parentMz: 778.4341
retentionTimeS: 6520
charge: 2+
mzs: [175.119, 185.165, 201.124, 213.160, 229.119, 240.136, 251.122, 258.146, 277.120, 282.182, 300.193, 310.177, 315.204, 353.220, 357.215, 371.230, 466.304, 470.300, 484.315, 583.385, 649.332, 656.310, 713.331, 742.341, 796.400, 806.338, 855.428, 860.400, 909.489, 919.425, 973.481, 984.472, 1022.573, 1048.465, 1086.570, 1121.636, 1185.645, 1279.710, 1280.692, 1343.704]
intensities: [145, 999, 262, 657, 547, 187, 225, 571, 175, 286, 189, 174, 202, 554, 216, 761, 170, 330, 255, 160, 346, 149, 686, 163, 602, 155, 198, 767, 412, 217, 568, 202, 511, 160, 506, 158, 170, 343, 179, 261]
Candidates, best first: {"IVSAVLLFGSM[Oxidation]QFK": 0.99}
Formula: C73H118N16O19S
Theoretical neutral mass: 1554.8480 Da
Mass error: +3.6 ppm
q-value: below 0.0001
Residues the ladder does not order: I1-V2, S10-K14
Interpreted peaks: 185.165 is a(2), 213.160 is b(2), 240.136 is int. VSA-H2O, 258.146 is int. VSA, 282.182 is b(3)-H2O, 300.193 is b(3), 353.220 is b(4)-H2O, 357.215 is int. VSAV, 371.230 is b(4), 470.300 is b(5), 583.385 is b(6), 649.332 is y(6)-CH4SO, 656.310 is y(5), 713.331 is y(6), 796.400 is y(7)-CH4SO, 860.400 is y(7), 909.489 is y(8)-CH4SO, 973.481 is y(8), 1022.573 is y(9)-CH4SO, 1086.570 is y(9), 1121.636 is y(10)-CH4SO, 1185.645 is y(10), 1279.710 is y(12)-CH4SO, 1343.704 is y(12)

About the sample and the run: The sample analysed here came from Bombyx mori. The sample: material: whole animal; time: pupa, day 3 post-pupation; stage: pupa. enzyme=trypsin. MS2 spectra: HCD, acquired on Orbitrap Exploris 480.